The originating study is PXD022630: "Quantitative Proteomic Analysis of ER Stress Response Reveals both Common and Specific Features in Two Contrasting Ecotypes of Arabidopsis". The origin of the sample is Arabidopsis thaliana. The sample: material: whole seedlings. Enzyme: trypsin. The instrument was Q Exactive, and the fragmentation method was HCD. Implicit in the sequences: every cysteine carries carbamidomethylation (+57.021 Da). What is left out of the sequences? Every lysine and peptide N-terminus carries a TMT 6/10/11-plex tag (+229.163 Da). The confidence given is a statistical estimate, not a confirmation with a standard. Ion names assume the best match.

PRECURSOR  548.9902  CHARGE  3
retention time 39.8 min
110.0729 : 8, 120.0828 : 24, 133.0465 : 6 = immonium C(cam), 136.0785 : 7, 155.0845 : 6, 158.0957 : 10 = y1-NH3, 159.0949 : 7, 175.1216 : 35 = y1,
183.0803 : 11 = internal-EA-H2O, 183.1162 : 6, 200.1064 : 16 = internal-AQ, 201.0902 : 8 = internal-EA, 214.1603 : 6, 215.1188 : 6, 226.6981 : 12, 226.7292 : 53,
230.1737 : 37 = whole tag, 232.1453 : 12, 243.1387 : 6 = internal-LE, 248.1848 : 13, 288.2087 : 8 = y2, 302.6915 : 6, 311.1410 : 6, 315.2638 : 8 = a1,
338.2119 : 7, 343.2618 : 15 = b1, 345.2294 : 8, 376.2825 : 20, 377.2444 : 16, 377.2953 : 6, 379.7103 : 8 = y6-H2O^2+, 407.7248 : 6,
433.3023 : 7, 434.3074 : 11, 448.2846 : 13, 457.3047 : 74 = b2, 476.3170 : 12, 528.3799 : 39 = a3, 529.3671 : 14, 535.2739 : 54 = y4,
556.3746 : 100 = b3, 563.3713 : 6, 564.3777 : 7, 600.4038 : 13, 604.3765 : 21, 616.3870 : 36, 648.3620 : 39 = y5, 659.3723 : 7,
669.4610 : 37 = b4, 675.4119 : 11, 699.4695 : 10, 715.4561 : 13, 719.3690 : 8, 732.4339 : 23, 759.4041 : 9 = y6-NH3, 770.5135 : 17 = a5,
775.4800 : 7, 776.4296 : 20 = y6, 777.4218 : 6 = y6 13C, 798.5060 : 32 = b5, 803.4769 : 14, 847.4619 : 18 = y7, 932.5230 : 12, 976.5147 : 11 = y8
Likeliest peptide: INVLEAQLSCLR
Confidence in the match: 0.99
Mods: only the fixed ones
Theoretical neutral mass: 1643.9232 Da
Neutral mass: 1643.949 Da
Residues the ladder does not order: S9-C10